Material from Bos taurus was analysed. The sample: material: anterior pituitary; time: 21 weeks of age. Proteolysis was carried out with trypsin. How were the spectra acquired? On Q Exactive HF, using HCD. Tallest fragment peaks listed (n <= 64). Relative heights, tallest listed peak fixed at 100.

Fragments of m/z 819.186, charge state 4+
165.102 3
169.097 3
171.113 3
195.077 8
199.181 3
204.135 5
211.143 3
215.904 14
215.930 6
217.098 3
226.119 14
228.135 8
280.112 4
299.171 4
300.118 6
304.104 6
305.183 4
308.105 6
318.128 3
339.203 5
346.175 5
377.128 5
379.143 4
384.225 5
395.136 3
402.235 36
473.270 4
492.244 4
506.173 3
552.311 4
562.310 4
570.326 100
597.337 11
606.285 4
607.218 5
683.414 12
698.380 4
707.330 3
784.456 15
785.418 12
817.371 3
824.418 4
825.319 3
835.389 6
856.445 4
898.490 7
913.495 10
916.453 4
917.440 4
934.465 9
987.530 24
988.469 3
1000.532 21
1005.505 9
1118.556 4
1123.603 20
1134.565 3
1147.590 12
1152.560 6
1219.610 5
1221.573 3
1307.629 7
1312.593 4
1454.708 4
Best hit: C(cam)TATNAAGTTQSHVLLLVQALPQISTPPEVR
Reliability: low, 60%
Alternatives: -
Measured neutral mass: 3272.715 Da
Fragment assignments: y(5) 597.337 | y(5)²⁺ 299.171 | y(6) +T 698.380 | y(7) +S 785.418 | y(8) +I 898.490 | y(10) +PQ 1123.603 | y(10)²⁺ 562.310